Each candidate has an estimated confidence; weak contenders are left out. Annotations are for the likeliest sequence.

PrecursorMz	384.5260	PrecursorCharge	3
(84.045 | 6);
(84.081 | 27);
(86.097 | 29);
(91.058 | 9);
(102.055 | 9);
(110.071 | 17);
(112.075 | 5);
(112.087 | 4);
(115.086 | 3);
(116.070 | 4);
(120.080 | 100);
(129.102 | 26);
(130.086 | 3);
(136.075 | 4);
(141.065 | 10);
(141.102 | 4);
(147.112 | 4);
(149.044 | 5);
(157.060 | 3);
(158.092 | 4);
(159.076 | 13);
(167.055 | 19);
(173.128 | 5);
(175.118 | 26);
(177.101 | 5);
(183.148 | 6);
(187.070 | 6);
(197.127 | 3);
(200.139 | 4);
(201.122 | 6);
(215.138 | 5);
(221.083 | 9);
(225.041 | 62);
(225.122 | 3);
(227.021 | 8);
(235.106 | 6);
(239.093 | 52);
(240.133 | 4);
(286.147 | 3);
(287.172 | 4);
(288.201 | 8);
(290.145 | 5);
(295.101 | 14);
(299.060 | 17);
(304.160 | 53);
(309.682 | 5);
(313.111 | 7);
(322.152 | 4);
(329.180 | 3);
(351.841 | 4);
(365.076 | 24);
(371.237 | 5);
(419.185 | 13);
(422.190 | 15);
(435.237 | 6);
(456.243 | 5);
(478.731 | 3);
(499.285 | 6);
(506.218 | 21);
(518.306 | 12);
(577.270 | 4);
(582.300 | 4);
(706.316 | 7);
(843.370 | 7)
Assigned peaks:
84.045,Imm-E-H2O
84.081,Imm-K-NH3
86.097,Imm-L/I
102.055,Imm-E
112.087,Imm-R-NH3
120.080,Imm-F
158.092,y1-NH3
175.118,y1
200.139,b2
286.147,y2-H2O
304.160,y2
329.180,b3
419.185,y3
499.285,b5
506.218,y4
Best candidate: AKELGFSDER
P(correct): 99%
Could also be: none
Modified residues: none
Elemental formula: C49H78N14O18
Precursor error: -4.9 ppm
Explained intensity: 40%
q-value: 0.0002
Source protein: Carbamoyl phosphate synthase large chain (carB, A0A0K2GFT3)
Position in protein: 502-511
Taxon: Nitrospira moscoviensis

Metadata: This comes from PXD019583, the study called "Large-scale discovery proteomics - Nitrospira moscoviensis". Biological source: Nitrospira moscoviensis. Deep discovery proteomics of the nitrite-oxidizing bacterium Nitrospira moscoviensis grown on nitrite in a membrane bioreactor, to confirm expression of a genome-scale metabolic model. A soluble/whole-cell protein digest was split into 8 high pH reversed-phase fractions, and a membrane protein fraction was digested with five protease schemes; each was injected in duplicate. Conditions of this sample: run type: fraction series; strain: M-1; genome: NZ_CP011801.1; material: cells; medium: NOB mineral salts medium with nitrite; setting: membrane bioreactor, steady state; extract: soluble protein fraction, high pH reversed-phase fractionated; fraction: high pH fraction 2. For digestion, trypsin was used. Acquisition instrument: Q Exactive.